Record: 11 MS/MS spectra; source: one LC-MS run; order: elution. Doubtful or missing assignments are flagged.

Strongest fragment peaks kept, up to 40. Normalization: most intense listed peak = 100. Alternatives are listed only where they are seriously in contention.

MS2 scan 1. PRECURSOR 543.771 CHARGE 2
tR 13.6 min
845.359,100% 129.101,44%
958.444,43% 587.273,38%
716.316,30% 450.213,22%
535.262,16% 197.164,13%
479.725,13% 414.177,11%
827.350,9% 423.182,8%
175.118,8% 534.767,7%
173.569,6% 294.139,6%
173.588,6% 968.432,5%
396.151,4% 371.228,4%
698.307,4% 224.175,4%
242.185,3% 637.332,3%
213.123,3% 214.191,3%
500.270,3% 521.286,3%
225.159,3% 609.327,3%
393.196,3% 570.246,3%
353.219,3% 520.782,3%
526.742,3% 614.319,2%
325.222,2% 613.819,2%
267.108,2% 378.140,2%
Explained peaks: y1 (175.118), a2 (214.191), b2-H2O (224.175), b2-NH3 (225.159), b2 (242.185), y4++ (294.139), b3-H2O (353.219), b3 (371.228), y6-H2O++ (414.177), y6++ (423.182), y7++ (479.725), b4 (500.270), parent-H2O++ (534.767), parent-NH3++ (535.262), y4-NH3 (570.246), y4 (587.273), y5-H2O (698.307), y5 (716.316), y6-H2O (827.350), y6 (845.359), y7 (958.444)
Putative peptide: KLEEM[+15.9949]HQR (prob. 50%); or KLEEHM[+15.9949]QR (prob. 50%)

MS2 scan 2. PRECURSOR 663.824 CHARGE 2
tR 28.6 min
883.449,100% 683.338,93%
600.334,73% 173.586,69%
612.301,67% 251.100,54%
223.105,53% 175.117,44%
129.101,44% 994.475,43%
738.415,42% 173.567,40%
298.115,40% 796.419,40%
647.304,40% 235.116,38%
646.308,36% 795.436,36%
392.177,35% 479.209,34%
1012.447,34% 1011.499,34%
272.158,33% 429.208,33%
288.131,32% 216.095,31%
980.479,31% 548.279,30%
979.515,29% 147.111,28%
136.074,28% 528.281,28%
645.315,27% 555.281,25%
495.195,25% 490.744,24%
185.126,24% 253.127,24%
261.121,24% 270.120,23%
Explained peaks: y1-H2O (129.101), y1 (147.111), int. SLA (272.158), a2 (288.131), b2-H2O (298.115), y5 (555.281), y6 (612.301), y7 (683.338), y8 (796.419), y9 (883.449), y10-NH3 (994.475), y10 (1011.499)
Putative peptide: EWQSLAGPHSSK (prob. 99%)
Calculated monoisotopic mass: 1325.6364 Da; Matched intensity: 36%; Protein: Peroxisomal bifunctional enzyme (Ehhadh, Q9DBM2)

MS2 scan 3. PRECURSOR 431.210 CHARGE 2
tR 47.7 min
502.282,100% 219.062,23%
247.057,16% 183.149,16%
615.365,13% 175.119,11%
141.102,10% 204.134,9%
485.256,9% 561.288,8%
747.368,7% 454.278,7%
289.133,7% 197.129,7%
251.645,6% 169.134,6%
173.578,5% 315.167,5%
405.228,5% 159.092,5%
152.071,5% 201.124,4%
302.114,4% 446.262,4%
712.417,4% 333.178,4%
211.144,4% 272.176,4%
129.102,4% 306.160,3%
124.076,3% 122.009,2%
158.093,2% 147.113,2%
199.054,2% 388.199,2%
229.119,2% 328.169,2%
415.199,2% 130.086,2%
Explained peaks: a1 (122.009), y1-NH3 (158.093), int. PV-CO (169.134), y1 (175.119), int. PI-CO (183.149), int. PV (197.129), int. PI (211.144), a2 (219.062), b2 (247.057), y4++ (251.645), y2-NH3 (289.133), y2 (306.160), int. PVM (328.169), y3-NH3 (388.199), y3 (405.228), y4-NH3 (485.256), y4 (502.282), y5 (615.365), y6 (712.417)
Putative peptide: C[+45.9877]PIPVMR (prob. 99%)
Calculated monoisotopic mass: 860.4071 Da; Matched intensity: 71%

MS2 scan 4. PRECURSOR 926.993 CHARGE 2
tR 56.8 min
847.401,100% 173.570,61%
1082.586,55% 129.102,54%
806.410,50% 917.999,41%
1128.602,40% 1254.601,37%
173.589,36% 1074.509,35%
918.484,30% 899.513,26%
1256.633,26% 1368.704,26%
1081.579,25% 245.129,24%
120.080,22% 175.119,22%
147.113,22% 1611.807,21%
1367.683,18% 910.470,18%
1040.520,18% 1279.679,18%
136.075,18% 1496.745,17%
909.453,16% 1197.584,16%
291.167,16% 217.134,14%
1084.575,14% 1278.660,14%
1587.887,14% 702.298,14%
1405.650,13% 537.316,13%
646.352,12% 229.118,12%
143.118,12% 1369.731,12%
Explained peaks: Imm-F (120.080), y1-H2O (129.102), Imm-Y (136.075), y1 (147.113), y3 (291.167), y6 (646.352), y15++ (806.410), parent-H2O++ (917.999), parent-NH3++ (918.484), y11 (1197.584), y12 (1254.601), y13 (1367.683), y14-H2O (1496.745), y15 (1611.807)
Putative peptide: LKPFLGSSDYVNQISGK (prob. 90%)
Calculated monoisotopic mass: 1851.9731 Da; Matched intensity: 35%; Protein: Oxysterol-binding protein-related protein 8 (Osbpl8, B9EJ86)

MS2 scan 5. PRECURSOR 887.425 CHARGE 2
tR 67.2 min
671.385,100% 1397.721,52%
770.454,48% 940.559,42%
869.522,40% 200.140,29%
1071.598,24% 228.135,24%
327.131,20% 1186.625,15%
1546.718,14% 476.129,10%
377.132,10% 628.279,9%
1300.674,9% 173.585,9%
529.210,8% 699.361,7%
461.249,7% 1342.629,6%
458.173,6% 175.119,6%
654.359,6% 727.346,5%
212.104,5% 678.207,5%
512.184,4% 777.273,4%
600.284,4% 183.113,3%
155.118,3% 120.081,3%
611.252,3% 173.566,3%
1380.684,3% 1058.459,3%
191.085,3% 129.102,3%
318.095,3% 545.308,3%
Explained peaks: y1 (175.119), a2 (200.140), int. PN (212.104), b2 (228.135), int. PND (327.131), b3 (377.132), int. PNDM (458.173), y4 (461.249), int. C[+45.9877]PND (476.129), int. PNDMA (529.210), int. PNDMAV (628.279), y6-NH3 (654.359), y6 (671.385), y13++ (699.361), y7 (770.454), y8 (869.522), y9 (940.559), y10 (1071.598), y11 (1186.625), y12 (1300.674), y13-NH3 (1380.684), y13 (1397.721), y14 (1546.718)
Putative peptide: NIC[+45.9877]PNDMAVVPITANR (prob. 99%)
Calculated monoisotopic mass: 1772.8372 Da; Matched intensity: 88%; Protein: Prolactin-inducible protein homolog (Pip, P02816)

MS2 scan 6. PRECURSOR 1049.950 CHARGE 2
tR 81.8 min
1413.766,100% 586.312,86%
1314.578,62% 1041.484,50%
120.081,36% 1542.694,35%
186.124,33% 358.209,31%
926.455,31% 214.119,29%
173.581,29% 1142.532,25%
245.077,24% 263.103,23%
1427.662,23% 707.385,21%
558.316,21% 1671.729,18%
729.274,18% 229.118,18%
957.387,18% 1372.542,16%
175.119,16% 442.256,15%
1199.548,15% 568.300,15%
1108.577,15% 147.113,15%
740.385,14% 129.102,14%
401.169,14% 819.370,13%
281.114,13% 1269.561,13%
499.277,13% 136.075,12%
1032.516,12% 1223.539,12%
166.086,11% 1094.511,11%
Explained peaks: Imm-F (120.081), y1 (166.086), int. DL (229.118), int. ED (245.077), y2-H2O (263.103), y2 (281.114), int. GDLD (401.169), b3 (442.256), b4 (499.277), a5 (558.316), b5-H2O (568.300), b5 (586.312), b7 (740.385), b9 (926.455), y8 (957.387), b10 (1041.484), b11 (1142.532), b12 (1199.548), b13 (1314.578), b14 (1427.662), b15 (1542.694), b16 (1671.729)
Putative peptide: RVWGSPGGEDTGDLDEFDF (prob. 99%)
Calculated monoisotopic mass: 2097.8916 Da; Matched intensity: 59%; Protein: Protein OS-9 (Os9, Q8K2C7)

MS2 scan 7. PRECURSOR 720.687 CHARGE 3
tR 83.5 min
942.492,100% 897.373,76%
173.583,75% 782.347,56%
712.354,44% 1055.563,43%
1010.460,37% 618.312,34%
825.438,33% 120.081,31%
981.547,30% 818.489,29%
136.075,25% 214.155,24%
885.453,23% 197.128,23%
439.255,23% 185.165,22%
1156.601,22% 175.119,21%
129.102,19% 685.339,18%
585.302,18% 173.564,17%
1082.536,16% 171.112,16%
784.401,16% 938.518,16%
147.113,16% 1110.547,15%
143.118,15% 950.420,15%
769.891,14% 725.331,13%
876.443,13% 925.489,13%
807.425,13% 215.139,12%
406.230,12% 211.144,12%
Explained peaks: Imm-F (120.081), y1-H2O (129.102), y1 (147.113), a2 (214.155), y4 (406.230), b4-NH3 (439.255), y6 (618.312), y9 (942.492), b8-H2O (950.420), y10 (1055.563)
Putative peptide: QLLTDFC[+45.9877]THLPNLPDSTAK (prob. 90%)
Calculated monoisotopic mass: 2159.0391 Da; Matched intensity: 30%; Protein: COP9 signalosome complex subunit 4 (Cops4, O88544)

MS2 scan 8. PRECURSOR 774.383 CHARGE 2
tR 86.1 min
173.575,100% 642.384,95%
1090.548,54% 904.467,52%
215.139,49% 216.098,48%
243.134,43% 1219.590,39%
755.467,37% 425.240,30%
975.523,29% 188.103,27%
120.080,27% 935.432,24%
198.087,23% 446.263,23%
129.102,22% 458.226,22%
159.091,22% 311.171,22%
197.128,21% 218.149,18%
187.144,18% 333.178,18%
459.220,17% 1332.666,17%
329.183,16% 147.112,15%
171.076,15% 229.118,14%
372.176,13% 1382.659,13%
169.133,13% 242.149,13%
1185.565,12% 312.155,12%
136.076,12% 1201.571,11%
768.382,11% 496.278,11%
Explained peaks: y1-H2O (129.102), y1 (147.112), Imm-W (159.091), int. PV-CO (169.133), int. TL-CO (187.144), a2 (188.103), int. PV (197.128), b2-H2O (198.087), int. TL (215.139), b2 (216.098), y2 (218.149), int. ID (229.118), int. LE (243.134), b3-H2O (311.171), b3-NH3 (312.155), b3 (329.183), y3 (333.178), int. PVID (425.240), y4 (446.263), b4 (458.226), int. PVIDA (496.278), y6 (642.384), y7 (755.467), y8 (904.467), y9 (1090.548), y10-H2O (1201.571), y10 (1219.590), y11 (1332.666)
Putative peptide: NTLEWC[+45.9877]LPVIDAK (prob. 99%)
Calculated monoisotopic mass: 1546.7524 Da; Matched intensity: 73%; Protein: Coatomer subunit delta (Arcn1, Q5XJY5)

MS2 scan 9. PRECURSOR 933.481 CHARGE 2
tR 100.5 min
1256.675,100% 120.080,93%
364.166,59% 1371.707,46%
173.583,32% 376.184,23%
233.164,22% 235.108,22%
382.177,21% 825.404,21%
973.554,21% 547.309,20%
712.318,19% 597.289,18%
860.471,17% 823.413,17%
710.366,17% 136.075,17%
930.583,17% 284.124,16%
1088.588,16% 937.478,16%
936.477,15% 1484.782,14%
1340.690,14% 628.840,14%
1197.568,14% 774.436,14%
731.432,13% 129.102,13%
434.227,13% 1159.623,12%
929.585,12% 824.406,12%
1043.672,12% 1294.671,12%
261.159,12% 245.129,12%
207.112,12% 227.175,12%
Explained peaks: Imm-F (120.080), y1-H2O (129.102), a2 (207.112), int. II (227.175), int. FI-CO (233.164), b2 (235.108), int. FI (261.159), int. DPA (284.124), b3-H2O (364.166), b3 (382.177), y4 (434.227), y5 (547.309), int. PADIEA (597.289), y12++ (628.840), y7 (731.432), y8 (860.471), y9 (973.554), y10 (1088.588), y11 (1159.623), y12 (1256.675), y13 (1371.707), y14 (1484.782)
Putative peptide: FSFIDPADIEAIIASEK (prob. 99%)
Calculated monoisotopic mass: 1864.9458 Da; Matched intensity: 67%; Protein: A-kinase anchor protein 9 (Akap9, Q70FJ1)

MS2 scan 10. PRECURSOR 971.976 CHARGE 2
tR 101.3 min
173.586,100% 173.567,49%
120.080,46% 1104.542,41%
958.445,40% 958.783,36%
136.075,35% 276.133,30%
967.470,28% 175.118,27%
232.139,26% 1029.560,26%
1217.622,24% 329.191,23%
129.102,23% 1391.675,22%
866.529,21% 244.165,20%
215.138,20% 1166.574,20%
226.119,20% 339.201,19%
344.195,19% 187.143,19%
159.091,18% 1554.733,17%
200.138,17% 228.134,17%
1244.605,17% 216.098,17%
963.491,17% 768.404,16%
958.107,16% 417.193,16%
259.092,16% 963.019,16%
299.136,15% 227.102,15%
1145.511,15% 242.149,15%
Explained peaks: Imm-F (120.080), Imm-Y (136.075), y1 (175.118), y2 (232.139), b2 (276.133), y3 (329.191), y11 (1244.605), y12 (1391.675), y13 (1554.733)
Putative peptide: FQIYFDNC[+45.9877]PLLTIPGR (prob. 99%)
Calculated monoisotopic mass: 1941.9481 Da; Matched intensity: 25%; Protein: ATP-dependent RNA helicase DHX15 (Dhx15, O35286)

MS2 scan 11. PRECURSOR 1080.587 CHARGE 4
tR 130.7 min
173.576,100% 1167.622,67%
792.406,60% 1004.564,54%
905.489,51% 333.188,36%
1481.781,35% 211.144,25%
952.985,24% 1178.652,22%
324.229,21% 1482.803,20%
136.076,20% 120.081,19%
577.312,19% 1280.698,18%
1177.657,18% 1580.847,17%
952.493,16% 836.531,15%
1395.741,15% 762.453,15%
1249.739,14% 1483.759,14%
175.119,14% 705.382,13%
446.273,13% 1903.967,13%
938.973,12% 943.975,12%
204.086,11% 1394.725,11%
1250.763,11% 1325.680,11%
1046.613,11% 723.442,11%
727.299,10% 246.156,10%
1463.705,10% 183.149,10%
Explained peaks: Imm-F (120.081), Imm-Y (136.076), y1 (175.119), int. PI-CO (183.149), int. PI (211.144), y2 (246.156), int. IPI (324.229), y3 (333.188), y4 (446.273), y5 (577.312), y6 (705.382), b6 (727.299), int. PIKLFY (762.453), y7 (792.406), y8 (905.489), b16-NH3++ (943.975), b16++ (952.493), y9 (1004.564), y10 (1167.622), y11 (1280.698), b11 (1325.680), y13 (1481.781), y14 (1580.847), b16 (1903.967)
Putative peptide: GQYNTYPIKLFYTSNIPIILQSALVSNLYVISQMLSAR (prob. 90%)
Calculated monoisotopic mass: 4318.3076 Da; Matched intensity: 65%; Protein: Protein transport protein Sec61 subunit alpha isoform 1 (Sec61a1, P61620)

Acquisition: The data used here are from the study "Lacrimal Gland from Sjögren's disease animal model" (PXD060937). The sample material stems from Mus musculus. Sample conditions: material: lacrimal gland; strain: BALB/c; health: healthy control; time: 38 weeks of age; extract: urea lysate, S-Trap tryptic digest. Enzyme: trypsin. The measurements used Orbitrap Fusion ETD as the mass spectrometer and HCD for fragmentation.